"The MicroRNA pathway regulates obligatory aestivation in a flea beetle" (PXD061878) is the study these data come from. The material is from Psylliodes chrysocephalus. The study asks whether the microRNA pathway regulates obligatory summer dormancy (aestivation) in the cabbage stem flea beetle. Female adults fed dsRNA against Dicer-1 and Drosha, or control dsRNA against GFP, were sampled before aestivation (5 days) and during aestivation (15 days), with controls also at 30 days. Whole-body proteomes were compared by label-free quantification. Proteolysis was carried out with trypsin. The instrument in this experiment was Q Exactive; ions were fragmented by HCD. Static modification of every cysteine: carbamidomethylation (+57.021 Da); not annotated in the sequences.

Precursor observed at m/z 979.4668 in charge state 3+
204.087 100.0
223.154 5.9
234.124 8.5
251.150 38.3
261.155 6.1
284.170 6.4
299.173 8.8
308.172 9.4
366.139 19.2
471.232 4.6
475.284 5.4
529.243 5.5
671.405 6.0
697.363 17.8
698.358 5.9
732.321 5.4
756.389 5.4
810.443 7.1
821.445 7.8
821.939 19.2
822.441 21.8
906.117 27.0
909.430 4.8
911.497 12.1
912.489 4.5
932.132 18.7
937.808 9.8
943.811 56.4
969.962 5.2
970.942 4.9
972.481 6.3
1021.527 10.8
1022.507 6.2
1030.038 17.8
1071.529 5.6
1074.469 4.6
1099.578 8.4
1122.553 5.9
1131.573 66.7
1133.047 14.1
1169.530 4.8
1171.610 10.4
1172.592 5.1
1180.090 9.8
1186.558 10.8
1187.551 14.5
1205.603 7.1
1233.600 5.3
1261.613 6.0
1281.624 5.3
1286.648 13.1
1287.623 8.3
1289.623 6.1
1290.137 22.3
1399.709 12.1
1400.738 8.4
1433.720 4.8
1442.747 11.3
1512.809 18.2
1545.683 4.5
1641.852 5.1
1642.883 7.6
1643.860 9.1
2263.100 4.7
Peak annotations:
284.170 → y2 +HK
697.363 → y6
810.443 → y7 +L
911.497 → y8 +T
1171.610 → y10 +M(ox)I
1286.648 → y11 +D
1399.709 → y12 +L
1512.809 → y13 +L
529.243 → b5-H2O
756.389 → b7-NH3
204.087 → ox HexNAc
366.139 → ox HexHexNAc
1030.038 → Y0 2+
1131.573 → Y1 2+
Potential peptides:
1. MN(HexNAc2Hex2Fuc1)TTVLLDM(ox)ITLGENIHK at M+1, probability 0.90
Formula: C122H207N25O53S2 | Theoretical neutral mass: 2934.3713 Da | Intensity explained: 38% | Cleavages seen: 8 of 17 | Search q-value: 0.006